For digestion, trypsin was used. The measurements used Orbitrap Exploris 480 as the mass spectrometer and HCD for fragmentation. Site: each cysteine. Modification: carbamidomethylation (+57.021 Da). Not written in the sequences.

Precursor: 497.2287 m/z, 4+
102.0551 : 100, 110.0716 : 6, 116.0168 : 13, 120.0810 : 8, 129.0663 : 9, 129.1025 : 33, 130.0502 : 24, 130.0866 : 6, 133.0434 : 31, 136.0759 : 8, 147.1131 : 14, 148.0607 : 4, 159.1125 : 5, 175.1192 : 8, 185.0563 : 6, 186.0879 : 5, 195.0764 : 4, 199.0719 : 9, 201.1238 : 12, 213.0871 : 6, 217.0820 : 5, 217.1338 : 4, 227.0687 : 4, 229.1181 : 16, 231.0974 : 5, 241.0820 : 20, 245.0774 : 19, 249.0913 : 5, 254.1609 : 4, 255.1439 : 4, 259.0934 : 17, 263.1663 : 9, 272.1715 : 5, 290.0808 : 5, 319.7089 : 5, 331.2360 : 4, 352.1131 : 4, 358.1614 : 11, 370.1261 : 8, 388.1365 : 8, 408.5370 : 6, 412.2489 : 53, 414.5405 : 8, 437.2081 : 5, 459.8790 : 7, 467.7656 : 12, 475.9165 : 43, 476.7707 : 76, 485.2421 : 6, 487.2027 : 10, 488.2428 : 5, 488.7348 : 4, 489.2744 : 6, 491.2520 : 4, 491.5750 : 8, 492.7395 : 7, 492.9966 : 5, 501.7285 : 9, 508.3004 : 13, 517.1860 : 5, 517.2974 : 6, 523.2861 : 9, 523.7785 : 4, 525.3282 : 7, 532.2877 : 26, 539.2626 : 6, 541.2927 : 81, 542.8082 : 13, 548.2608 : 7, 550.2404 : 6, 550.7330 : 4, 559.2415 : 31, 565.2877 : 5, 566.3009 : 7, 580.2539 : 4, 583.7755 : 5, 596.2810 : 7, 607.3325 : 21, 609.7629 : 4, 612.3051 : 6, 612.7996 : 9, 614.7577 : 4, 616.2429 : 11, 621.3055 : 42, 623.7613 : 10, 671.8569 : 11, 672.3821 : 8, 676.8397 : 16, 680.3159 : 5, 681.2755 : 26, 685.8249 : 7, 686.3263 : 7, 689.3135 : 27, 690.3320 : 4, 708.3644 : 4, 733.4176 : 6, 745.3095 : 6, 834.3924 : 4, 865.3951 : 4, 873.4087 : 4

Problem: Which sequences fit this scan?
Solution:
1. VEEEEECEEGQIPRPR [very high]

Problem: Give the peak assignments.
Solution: y1 175.12; y2 272.17; y4 525.33; y4++ 263.17; y5++ 319.71; y7++ 412.25; y8++ 476.77; y9++ 541.29; y10++ 621.31; y10+++ 414.54; y11++ 685.82; b2 229.12; b3 358.16; b4 487.20; b5 616.24; y2-H2O 254.16; y2-NH3 255.14; y4-NH3 508.30; y8-H2O++ 467.77; y9-H2O++ 532.29; y10-H2O++ 612.31; y10-NH3++ 612.80; a2 201.12; int EEE-H2O 370.13; int EEE 388.14; immonium E 102.06; immonium C(cam) 133.04; y11++ isotope 686.33

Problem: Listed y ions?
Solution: y1, y2, y4, y5, y7, y8, y9, y10 and y11.

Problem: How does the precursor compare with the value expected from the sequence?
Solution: m/z calculated: 497.2272. Resulting error: +3.0 ppm.

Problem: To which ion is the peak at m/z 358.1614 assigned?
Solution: You are looking at b3 at m/z 358.1614, which corresponds to the first 3 residues (VEE), charge 1+.

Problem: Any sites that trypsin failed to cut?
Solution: None present.